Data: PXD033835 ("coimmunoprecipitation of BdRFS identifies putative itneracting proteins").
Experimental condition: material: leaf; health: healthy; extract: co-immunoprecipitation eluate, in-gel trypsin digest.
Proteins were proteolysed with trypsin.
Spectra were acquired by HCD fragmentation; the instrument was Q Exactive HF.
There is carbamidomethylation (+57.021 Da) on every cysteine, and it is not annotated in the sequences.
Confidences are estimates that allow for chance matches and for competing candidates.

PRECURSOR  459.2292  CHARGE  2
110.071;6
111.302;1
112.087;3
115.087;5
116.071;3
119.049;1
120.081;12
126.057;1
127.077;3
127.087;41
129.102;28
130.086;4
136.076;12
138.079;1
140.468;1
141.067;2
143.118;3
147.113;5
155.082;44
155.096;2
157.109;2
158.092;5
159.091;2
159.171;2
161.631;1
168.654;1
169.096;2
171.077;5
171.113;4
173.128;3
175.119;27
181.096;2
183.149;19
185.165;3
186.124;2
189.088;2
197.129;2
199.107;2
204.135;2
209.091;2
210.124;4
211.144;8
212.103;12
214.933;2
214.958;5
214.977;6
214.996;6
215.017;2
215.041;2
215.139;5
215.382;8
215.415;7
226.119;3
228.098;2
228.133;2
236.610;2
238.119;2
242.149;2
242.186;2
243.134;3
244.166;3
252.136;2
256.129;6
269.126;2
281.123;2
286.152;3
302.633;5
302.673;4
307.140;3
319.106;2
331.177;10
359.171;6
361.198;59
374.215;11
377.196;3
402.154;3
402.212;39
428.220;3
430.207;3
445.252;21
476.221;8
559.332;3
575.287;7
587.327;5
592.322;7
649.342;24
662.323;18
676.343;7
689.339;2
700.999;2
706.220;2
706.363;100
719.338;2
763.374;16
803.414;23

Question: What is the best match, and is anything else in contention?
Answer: GPTSVDWR (confidence 99%)

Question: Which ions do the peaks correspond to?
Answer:
- 361.20: y2
- 155.08: b2
- 127.09: a2
- 175.12: y1
- 662.32: y5
- 763.37: y6
- 476.22: y3
- 575.29: y4
- 256.13: b3
- 158.09: y1-17
- 112.09: imm(R-17)
- 238.12: b3-18
- 228.13: a3
- 157.11: y1-18
- 159.09: imm(W)

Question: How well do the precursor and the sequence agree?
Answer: That is an error of +3.9 ppm, since the calculated m/z is 459.2274.

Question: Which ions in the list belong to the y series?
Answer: y1, y2, y3, y4, y5 and y6.

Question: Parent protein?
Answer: Cysteine proteinase (LOC100824662, I1GSS7), residues 143 to 150.

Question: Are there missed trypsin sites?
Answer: Zero missed sites.